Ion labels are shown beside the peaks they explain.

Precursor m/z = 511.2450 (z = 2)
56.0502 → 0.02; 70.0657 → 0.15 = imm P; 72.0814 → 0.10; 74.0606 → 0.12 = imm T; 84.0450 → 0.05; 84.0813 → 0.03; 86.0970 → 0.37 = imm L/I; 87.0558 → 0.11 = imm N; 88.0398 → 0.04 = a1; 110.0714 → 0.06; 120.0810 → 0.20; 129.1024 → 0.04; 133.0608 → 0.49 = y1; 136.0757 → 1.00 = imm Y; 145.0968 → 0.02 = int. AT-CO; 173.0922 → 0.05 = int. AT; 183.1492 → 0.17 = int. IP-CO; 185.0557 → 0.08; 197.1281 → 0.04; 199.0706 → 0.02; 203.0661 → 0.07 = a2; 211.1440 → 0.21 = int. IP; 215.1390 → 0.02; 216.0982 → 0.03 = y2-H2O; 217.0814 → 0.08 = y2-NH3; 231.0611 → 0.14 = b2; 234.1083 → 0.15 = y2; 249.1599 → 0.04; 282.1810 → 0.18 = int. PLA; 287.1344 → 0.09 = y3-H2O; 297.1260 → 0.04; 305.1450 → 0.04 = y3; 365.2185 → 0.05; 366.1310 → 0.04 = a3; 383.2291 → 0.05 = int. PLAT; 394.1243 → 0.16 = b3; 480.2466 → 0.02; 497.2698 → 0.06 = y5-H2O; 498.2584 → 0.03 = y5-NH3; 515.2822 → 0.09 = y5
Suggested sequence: DDYIPLATN
Probability correct: 0.99
Modifications: none
Elemental formula: C45H68N10O17
Calculated mass: 1020.4764 Da
Precursor mass error: -0.9 ppm
Share of listed intensity explained: 83%
Bond coverage: 6 of 8
Cleavage: one end was not made by the enzyme
Order not fixed by the main ion series: P5-L6

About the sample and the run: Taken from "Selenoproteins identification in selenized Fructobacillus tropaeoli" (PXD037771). The origin of the sample is Fructobacillus tropaeoli. The sample: strain: CRL 2034; material: cell-free extract; medium: MRSf; time: 24 h growth; extract: size-exclusion chromatography selenium peak fraction, trypsin digest. The digesting enzyme was trypsin. How were the spectra acquired? On Q Exactive HF, using HCD.